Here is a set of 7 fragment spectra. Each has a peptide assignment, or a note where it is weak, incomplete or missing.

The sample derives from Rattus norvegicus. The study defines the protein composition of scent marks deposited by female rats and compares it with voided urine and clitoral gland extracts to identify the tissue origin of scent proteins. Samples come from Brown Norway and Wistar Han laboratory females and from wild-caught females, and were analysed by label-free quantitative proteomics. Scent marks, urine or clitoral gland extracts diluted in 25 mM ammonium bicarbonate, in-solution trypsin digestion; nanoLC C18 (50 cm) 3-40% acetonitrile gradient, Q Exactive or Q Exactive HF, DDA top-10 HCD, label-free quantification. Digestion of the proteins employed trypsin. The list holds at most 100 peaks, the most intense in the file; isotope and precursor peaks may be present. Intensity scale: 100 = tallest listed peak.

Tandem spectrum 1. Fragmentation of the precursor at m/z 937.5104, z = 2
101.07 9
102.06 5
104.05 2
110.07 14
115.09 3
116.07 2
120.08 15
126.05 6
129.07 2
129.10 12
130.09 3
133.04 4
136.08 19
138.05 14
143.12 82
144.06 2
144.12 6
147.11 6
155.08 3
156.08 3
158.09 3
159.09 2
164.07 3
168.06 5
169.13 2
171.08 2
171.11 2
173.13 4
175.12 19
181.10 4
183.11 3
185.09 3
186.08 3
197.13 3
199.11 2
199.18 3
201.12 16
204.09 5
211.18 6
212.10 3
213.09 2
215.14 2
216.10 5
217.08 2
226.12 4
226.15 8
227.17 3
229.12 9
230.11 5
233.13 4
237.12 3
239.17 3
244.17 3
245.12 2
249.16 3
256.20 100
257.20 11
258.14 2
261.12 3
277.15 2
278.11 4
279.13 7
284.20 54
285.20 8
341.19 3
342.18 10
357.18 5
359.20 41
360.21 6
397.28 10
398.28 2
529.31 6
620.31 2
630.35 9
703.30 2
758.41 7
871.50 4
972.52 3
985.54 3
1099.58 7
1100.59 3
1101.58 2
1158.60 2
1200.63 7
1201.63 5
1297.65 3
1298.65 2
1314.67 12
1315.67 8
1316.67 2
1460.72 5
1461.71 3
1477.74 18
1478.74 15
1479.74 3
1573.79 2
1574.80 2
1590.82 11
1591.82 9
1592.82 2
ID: [Carbamidomethyl]-LLIYNTNNLQTGIPSR
Confidence: 90%
Alternative assignments: n/a
Monoisotopic mass: 1873.0058 Da
Precursor mass error: +0.3 ppm
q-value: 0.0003
Peak labels: 256.20 = a2 | 143.12 = a1 | 284.20 = b2 | 359.20 = y3 | 136.08 = imm(Y) | 175.12 = y1 | 1477.74 = y13 | 1478.74 = y13 isotope | 1314.67 = y12 | 1590.82 = y14 | 257.20 = a2 isotope | 397.28 = b3 | 342.18 = y3-NH3 | 101.07 = imm(Q) | 1591.82 = y14 isotope | 630.35 = y6 | 285.20 = b2 isotope | 1315.67 = y12 isotope | 1200.63 = y11 | 758.41 = y7 | 1099.58 = y10 | 144.12 = a1 isotope | 529.31 = y5 | 360.21 = y3 isotope | 1460.72 = y13-NH3 | 1201.63 = y11 isotope | 216.10 = int NT | 230.11 = int QT | 871.50 = y8 | 278.11 = int YN | 985.54 = y9 | 249.16 = int IY-CO | 1461.71 = y13-NH3 isotope | 185.09 = int PS | 1297.65 = y12-NH3 | 199.18 = int LI-CO | 212.10 = int QT-H2O | 227.17 = int LI | 1100.59 = y10 isotope | 1479.74 = y13 2nd isotope | 158.09 = y1-NH3 | 341.19 = y3-H2O | 1298.65 = y12-NH3 isotope | 277.15 = int IY | 1592.82 = y14 2nd isotope | 1573.79 = y14-NH3 | 1316.67 = y12 2nd isotope | 245.12 = y2-NH3 | 171.11 = b1 | 1574.80 = y14-NH3 isotope | 398.28 = b3 isotope

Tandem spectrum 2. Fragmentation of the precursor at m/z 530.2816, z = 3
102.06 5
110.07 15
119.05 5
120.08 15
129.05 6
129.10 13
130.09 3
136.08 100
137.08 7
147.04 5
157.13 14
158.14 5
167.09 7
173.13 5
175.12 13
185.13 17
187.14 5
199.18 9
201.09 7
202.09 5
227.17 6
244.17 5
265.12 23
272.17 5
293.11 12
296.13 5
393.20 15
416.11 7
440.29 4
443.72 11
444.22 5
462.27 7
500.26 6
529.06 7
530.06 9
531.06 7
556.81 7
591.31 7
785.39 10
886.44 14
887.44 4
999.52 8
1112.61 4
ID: YEALLLTH[Carbamidomethyl]ESSIR
Confidence: 75%
Alternative assignments: n/a
Peak labels: 136.08 = imm(Y) | 265.12 = a2 | 185.13 = int AL | 393.20 = y6++ | 110.07 = imm(H) | 157.13 = int AL-CO | 886.44 = y7 | 175.12 = y1 | 293.11 = b2 | 443.72 = y7++ | 785.39 = y6 | 199.18 = int LL-CO | 999.52 = y8 | 201.09 = int EA | 591.31 = y5 | 462.27 = y4 | 137.08 = imm(Y) isotope | 556.81 = y9++ | 227.17 = int LL | 500.26 = y8++ | 296.13 = int TH[Carbamidomethyl] | 444.22 = y7++ isotope | 102.06 = imm(E) | 887.44 = y7 isotope | 1112.61 = y9

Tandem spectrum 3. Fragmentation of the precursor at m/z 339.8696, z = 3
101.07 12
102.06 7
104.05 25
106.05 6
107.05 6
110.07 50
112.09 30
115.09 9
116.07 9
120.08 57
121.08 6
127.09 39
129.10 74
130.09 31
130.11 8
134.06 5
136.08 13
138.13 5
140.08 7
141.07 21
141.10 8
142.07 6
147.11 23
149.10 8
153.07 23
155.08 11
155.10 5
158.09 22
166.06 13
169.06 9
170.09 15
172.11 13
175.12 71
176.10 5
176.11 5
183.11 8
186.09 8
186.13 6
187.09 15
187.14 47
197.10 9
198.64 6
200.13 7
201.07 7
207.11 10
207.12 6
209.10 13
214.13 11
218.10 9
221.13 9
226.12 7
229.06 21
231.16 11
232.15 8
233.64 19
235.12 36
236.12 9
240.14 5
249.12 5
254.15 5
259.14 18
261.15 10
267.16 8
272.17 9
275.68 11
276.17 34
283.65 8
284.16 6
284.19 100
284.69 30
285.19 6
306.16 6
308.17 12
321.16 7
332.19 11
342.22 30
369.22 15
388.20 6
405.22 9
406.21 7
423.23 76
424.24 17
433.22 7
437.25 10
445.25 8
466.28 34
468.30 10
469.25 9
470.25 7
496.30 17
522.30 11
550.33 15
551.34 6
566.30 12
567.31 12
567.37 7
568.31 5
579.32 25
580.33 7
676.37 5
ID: [Carbamidomethyl]-RKPGVFTR
Confidence: 80%
Alternative assignments: RK[Carbamidomethyl]PGVFTR - 5%
Localization is not certain.
Protein match: Complement factor D (Cfd, P32038)
Peak labels (top candidate): 423.23 = y3 | 175.12 = y1 | 120.08 = imm(F) | 276.17 = y2 | 112.09 = imm(R-NH3) | 342.22 = b2 | 579.32 = y5 | 158.09 = y1-NH3 | 259.14 = y2-NH3 | 424.24 = y3 isotope | 496.30 = b4 | 522.30 = y4 | 214.13 = b1 | 468.30 = a4 | 405.22 = y3-H2O | 406.21 = y3-NH3 | 580.33 = y5 isotope | 121.08 = imm(F) isotope | 186.13 = a1 | 254.15 = int PGV | 676.37 = y6

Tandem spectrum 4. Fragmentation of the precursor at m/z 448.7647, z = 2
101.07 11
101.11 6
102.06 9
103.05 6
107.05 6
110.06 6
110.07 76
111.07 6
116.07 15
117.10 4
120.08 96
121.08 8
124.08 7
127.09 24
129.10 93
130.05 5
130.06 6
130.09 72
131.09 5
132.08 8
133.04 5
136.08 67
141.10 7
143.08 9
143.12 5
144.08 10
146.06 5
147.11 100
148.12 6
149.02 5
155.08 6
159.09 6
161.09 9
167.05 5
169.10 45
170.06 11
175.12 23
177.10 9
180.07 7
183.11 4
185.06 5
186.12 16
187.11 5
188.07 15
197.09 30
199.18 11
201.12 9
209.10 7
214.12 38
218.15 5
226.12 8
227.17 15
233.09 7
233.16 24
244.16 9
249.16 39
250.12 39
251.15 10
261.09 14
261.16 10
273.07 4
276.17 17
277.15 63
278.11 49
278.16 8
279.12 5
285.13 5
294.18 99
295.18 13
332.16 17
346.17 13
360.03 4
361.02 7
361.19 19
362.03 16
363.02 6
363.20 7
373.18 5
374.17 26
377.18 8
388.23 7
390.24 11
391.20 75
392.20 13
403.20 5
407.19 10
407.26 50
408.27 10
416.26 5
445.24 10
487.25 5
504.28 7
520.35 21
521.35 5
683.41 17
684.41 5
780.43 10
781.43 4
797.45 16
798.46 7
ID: VNYLLFK
Confidence: 99%
Alternative assignments: n/a
Monoisotopic mass: 895.5167 Da
Precursor mass error: -2.1 ppm
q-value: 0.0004
Peak labels: 147.11 = y1 | 294.18 = y2 | 120.08 = imm(F) | 129.10 = y1-H2O | 391.20 = int NYL | 130.09 = y1-NH3 | 136.08 = imm(Y) | 277.15 = y2-NH3 | 407.26 = y3 | 278.11 = int NY | 250.12 = int NY-CO | 214.12 = b2 | 197.09 = b2-NH3 | 233.16 = int LF-CO | 520.35 = y4 | 276.17 = y2-H2O | 683.41 = y5 | 797.45 = y6 | 186.12 = a2 | 227.17 = int LL | 392.20 = int NYL isotope | 295.18 = y2 isotope | 199.18 = int LL-CO | 390.24 = y3-NH3 | 261.16 = int LF | 408.27 = y3 isotope | 780.43 = y6-NH3 | 278.16 = y2-NH3 isotope | 121.08 = imm(F) isotope | 377.18 = b3 | 504.28 = int NYLL | 798.46 = y6 isotope | 148.12 = y1 isotope | 101.11 = imm(K) | 131.09 = y1-NH3 isotope | 684.41 = y5 isotope | 279.12 = int NY isotope | 521.35 = y4 isotope | 781.43 = y6-NH3 isotope

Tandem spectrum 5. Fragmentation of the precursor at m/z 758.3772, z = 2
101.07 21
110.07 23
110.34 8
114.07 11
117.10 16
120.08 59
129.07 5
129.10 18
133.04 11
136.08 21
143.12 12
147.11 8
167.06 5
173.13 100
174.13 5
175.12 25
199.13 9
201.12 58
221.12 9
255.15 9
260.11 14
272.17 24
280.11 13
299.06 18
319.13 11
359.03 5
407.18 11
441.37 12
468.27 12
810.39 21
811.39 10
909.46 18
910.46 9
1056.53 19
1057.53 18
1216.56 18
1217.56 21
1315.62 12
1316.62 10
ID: TVVC[Carbamidomethyl]FVNNFYPR
Confidence: 99%
Alternative assignments: n/a
Monoisotopic mass: 1514.7340 Da
Precursor mass error: +3.8 ppm
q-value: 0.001
Protein match: Ig kappa chain C region, A allele (P01836)
Peak labels: 173.13 = a2 | 120.08 = imm(F) | 201.12 = b2 | 175.12 = y1 | 272.17 = y2 | 810.39 = y6 | 136.08 = imm(Y) | 1217.56 = y9 isotope | 1056.53 = y8 | 909.46 = y7 | 1216.56 = y9 | 1057.53 = y8 isotope | 260.11 = int VC[Carbamidomethyl] | 1315.62 = y10 | 407.18 = int VC[Carbamidomethyl]F | 133.04 = imm(C(cam)) | 1316.62 = y10 isotope | 811.39 = y6 isotope | 910.46 = y7 isotope | 255.15 = y2-NH3 | 174.13 = a2 isotope

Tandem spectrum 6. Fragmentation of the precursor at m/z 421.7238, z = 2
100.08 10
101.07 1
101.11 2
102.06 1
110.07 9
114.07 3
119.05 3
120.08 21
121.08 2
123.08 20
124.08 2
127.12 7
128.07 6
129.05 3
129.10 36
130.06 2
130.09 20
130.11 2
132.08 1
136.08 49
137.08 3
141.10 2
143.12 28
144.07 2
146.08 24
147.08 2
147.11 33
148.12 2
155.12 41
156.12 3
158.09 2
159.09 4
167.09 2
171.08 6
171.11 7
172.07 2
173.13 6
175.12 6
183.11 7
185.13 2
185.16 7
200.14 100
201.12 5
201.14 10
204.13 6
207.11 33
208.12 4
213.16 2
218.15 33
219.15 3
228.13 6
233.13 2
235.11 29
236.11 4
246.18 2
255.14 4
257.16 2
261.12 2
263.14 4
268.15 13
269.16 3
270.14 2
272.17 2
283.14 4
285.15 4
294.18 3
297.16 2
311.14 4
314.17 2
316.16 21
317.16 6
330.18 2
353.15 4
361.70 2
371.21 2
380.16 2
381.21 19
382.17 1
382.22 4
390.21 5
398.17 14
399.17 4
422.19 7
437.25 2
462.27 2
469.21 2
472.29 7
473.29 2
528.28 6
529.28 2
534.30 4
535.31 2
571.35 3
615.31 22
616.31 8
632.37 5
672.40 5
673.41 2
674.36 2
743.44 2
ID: [Carbamidomethyl]-GLSFYAK
Confidence: 75%
Alternative assignments: n/a
Peak labels: 200.14 = a2 | 136.08 = imm(Y) | 129.10 = y1-H2O | 147.11 = y1 | 218.15 = y2 | 615.31 = y5 | 120.08 = imm(F) | 130.09 = y1-NH3 | 381.21 = y3 | 398.17 = int SFY | 201.14 = a2 isotope | 616.31 = y5 isotope | 228.13 = b2 | 528.28 = y4 | 201.12 = y2-NH3 | 382.22 = y3 isotope | 399.17 = int SFY isotope | 137.08 = imm(Y) isotope | 219.15 = y2 isotope | 297.16 = b3-H2O | 148.12 = y1 isotope | 101.11 = imm(K) | 469.21 = int SFYA | 121.08 = imm(F) isotope | 529.28 = y4 isotope | 130.11 = y1-H2O isotope | 380.16 = int SFY-H2O | 382.17 = int FYA

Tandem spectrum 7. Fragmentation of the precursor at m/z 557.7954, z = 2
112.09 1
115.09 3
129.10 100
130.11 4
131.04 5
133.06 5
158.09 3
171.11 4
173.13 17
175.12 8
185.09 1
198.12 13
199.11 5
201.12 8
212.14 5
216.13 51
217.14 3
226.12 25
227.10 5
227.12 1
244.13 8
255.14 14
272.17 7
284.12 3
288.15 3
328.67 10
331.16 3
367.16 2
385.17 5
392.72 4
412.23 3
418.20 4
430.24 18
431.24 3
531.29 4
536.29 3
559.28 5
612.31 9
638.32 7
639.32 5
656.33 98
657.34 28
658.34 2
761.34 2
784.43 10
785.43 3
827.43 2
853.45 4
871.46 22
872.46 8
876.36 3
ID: [Carbamyl]-SISKPEGTPR
Confidence: 90%
Alternative assignments: n/a
Monoisotopic mass: 1113.5778 Da
Precursor mass error: -1.4 ppm
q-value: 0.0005
Peak labels: 656.33 = y6 | 216.13 = a2 | 657.34 = y6 isotope | 226.12 = b2-H2O | 871.46 = y8 | 430.24 = y4 | 173.13 = int IS-CO | 255.14 = y2-NH3 | 328.67 = y6++ | 784.43 = y7 | 872.46 = y8 isotope | 175.12 = y1 | 201.12 = int IS | 244.13 = b2 | 638.32 = y6-H2O | 272.17 = y2 | 199.11 = int TP | 227.10 = int PE | 131.04 = b1 | 385.17 = int PEGT | 171.11 = int TP-CO | 392.72 = y7++ | 853.45 = y8-H2O | 412.23 = y4-H2O | 217.14 = a2 isotope | 785.43 = y7 isotope | 331.16 = b3 | 158.09 = y1-NH3 | 431.24 = y4 isotope | 284.12 = int PEG | 658.34 = y6 2nd isotope | 227.12 = b2-H2O isotope | 112.09 = imm(R-NH3)